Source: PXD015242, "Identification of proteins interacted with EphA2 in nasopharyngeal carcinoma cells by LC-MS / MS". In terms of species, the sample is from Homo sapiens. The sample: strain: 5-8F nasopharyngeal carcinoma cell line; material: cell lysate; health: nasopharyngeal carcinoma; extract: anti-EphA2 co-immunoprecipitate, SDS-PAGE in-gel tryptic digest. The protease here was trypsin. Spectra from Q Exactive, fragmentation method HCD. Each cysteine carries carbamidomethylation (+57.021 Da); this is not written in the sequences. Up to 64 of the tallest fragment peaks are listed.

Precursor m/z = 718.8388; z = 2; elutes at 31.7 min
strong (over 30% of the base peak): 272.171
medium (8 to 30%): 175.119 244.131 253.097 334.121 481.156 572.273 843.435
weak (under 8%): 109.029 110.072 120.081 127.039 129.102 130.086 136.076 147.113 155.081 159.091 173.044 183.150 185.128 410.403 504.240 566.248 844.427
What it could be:
  WM[+15.9949]M[+15.9949]IPPYVDPR (confidence 98%)
Modified residues: oxidation on M2 and oxidation on M3 | Elemental formula: C66H97N15O17S2 | Monoisotopic mass: 1435.6628 Da | Precursor error: +0.2 ppm | Matched intensity: 63% | Backbone bonds with an ion: 5 of 10 | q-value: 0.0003 | Organism: Homo sapiens | Neutral mass: 1435.663 Da | Order not shown by the fragments: W1-M2, P5-D9
Labelled peaks:
272.171	y2
843.435	y7
572.273	int PPYVD
334.121	b2
481.156	b3
175.119	y1
136.076	Y immonium
159.091	W immonium